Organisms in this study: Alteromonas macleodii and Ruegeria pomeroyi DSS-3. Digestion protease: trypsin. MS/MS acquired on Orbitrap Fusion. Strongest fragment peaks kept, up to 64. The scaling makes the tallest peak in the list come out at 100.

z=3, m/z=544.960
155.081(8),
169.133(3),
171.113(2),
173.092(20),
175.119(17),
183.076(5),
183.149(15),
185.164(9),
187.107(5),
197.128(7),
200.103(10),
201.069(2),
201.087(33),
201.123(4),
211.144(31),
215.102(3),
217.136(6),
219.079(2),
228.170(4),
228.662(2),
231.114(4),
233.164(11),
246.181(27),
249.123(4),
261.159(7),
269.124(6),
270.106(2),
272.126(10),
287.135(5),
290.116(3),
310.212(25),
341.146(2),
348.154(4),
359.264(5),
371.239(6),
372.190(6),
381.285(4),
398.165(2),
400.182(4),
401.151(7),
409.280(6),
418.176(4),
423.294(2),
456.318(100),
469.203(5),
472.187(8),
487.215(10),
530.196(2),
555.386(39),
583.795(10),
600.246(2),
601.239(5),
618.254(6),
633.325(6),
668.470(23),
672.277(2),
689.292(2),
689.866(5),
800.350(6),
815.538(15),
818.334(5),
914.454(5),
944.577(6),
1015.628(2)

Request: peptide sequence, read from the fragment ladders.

The precursor m/z of 544.960 at charge 3+ translates to a neutral mass of 1631.858 Da.

We read the y series from the C-terminus, starting from water plus a proton (19.018):
y2 246.181: +227.163 = a mass that would fit K + V
y3 359.264: +113.083 = L/I
y4 456.318: +97.054 = P
y5 555.386: +99.068 = V
y6 668.470: +113.084 = L/I
y7 815.538: +147.068 = F
y8 944.577: +129.039 = E
Remainder from the last y ion to MH+: 688.29 = an open gap

For the b series, read from the N-terminus and start from a proton (1.007):
b2 201.087: +200.080 = a mass that would fit A + E
b3 272.126: +71.039 = A
b4 400.182: +128.056 = Q
b5 487.215: +87.033 = S
b6 618.254: +131.039 = M
b7 689.292: +71.038 = A
b8 818.334: +129.042 = E

From these steps alone: (200.080 Da)AQSMAEFLVPL(227.163 Da). L is written for L/I.

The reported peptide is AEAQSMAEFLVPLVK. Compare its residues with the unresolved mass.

- AE: calculated 200.080, observed 200.080
- VK: calculated 227.163, observed 227.163
The whole peptide comes to 1631.859 Da, against 1631.858 measured.

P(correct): 99%
Peak labels: 456.318 (y4), 555.386 (y5), 201.087 (b2), 211.144 (internal PL), 246.181 (y2), 310.212 (internal LVP), 668.470 (y6), 173.092 (a2), 815.538 (y7), 183.149 (internal PL-28), 233.164 (internal FL-28), 200.103 (internal AQ), 487.215 (b5), 272.126 (b3), 261.159 (internal FL), 197.128 (internal VP), 409.280 (internal VPLV), 372.190 (a4), 618.254 (b6), 269.124 (internal AQS-18), 944.577 (y8), 818.334 (b8), 287.135 (internal AQS), 183.076 (b2-18), 359.264 (y3), 469.203 (b5-18), 348.154 (internal AEF), 228.170 (y2-18), 400.182 (b4), 418.176 (internal AQSM), 169.133 (internal VP-28), 290.116 (internal SMA), 600.246 (b6-18), 689.292 (b7), 228.662 (y4^2+), 423.294 (internal LVPL), 219.079 (internal SM), 201.069 (internal SM-18)